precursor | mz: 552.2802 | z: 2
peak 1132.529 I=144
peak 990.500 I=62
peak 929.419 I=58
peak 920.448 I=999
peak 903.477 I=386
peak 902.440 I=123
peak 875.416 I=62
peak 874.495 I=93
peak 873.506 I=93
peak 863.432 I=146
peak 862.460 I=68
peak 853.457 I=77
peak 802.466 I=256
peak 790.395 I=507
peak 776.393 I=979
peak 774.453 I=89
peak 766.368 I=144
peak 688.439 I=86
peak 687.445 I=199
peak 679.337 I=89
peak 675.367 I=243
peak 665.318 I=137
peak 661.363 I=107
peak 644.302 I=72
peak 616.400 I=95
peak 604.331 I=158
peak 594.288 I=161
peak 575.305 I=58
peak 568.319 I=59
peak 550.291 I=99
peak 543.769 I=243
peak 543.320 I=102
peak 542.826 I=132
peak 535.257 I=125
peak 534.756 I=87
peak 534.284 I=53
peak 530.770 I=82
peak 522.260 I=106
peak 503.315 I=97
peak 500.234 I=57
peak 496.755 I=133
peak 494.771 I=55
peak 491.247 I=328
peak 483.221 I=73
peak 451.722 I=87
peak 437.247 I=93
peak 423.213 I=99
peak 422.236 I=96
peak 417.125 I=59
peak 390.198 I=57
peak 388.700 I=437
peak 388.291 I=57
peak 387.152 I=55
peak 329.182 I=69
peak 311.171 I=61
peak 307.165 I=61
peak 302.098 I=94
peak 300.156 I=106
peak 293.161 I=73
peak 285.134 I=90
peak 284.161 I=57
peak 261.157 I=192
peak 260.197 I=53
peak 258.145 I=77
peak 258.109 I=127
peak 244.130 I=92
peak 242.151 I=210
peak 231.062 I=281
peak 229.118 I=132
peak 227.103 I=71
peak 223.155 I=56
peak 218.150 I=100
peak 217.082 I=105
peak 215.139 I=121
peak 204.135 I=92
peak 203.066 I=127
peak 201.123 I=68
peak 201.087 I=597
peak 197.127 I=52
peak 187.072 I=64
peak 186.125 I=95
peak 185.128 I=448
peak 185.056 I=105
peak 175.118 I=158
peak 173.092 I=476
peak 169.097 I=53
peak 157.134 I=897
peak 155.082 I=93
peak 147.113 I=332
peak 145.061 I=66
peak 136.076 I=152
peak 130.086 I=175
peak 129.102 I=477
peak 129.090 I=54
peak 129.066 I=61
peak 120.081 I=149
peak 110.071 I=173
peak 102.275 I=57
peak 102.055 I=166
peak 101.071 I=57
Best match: AEIDAITENK - 90%
Modifications: none
Elemental formula: C46H78N12O19
Mass error: -4.3 ppm
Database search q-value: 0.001
Source protein: Oligopeptidase A (Celly_2107, F0REF3)
Observed mass: 1102.546 Da
Annotated peaks: y(1) at 147.113; y(2) at 261.157; y(3) at 390.198; y(4) at 491.247; y(5) at 604.331; y(6) at 675.367; y(7) at 790.395; y(8) at 903.477; b(2) at 201.087; b(5) at 500.234; y(1)-H2O at 129.102; y(1)-NH3 at 130.086; y(2)-NH3 at 244.130; y(6)-H2O^2 at 329.182; a(2) at 173.092; precursor-NH3^2 at 543.769; internal IDA at 300.156; imm(E) at 102.055

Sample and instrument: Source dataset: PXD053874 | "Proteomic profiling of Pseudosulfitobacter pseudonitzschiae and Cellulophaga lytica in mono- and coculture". Species in the dataset: Cellulophaga lytica and Pseudosulfitobacter pseudonitzschiae. Sample details: material: cells from agar colonies; medium: RMAR agar (1.2% agar). Digestion protease: trypsin. Note that the data were acquired on Orbitrap Exploris 480 with HCD fragmentation.